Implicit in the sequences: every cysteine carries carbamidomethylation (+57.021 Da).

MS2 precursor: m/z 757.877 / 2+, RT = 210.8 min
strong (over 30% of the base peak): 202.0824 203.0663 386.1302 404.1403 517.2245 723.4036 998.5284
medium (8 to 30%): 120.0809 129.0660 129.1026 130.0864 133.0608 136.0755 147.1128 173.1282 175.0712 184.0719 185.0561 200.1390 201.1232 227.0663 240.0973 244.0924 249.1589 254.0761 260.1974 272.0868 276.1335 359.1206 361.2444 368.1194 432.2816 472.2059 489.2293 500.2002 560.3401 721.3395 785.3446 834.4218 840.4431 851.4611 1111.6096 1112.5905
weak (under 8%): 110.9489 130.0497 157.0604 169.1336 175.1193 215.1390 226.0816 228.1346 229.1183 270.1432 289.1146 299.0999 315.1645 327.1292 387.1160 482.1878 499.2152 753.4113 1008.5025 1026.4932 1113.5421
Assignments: 147.1128 (y1 +K) | 260.1974 (y2 +I) | 361.2444 (y3 +T) | 432.2816 (y4 +A) | 560.3401 (y5 +Q) | 723.4036 (y6 +Y) | 851.4611 (y7 +Q) | 998.5284 (y8 +F) | 1111.6096 (y9 +I) | 203.0663 (b2 +DS) | 404.1403 (b4 +SN) | 517.2245 (b5 +I) | 129.1026 (y1-H2O) | 130.0864 (y1-NH3) | 185.0561 (b2-H2O) | 272.0868 (b3-H2O) | 386.1302 (b4-H2O) | 387.1160 (b4-NH3) | 499.2152 (b5-H2O) | 500.2002 (b5-NH3) | 175.0712 (a2) | 489.2293 (a5) | 184.0719 (int. SN-H2O) | 200.1390 (int. NI-CO) | 202.0824 (int. SN) | 215.1390 (int. TI) | 228.1346 (int. NI) | 276.1335 (int. FQ) | 289.1146 (int. SSN) | 315.1645 (int. SNI) | 120.0809 (Imm-F) | 136.0755 (Imm-Y)
Candidate peptides:
1) DSSNIFQYQATIK	near certain, 99%
PTMs: none
Theoretical neutral mass: 1513.7413 Da
Share of listed intensity explained: 70%
Measured neutral mass: 1513.739 Da
Order not shown by the fragments: D1-S2, S3-N4

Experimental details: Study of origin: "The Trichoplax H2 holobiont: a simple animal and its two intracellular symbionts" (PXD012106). Taxonomy: Trichoplax sp. H2. Sample conditions: material: whole animals. The protease used was trypsin. Spectra were acquired by HCD fragmentation; the instrument was Q Exactive.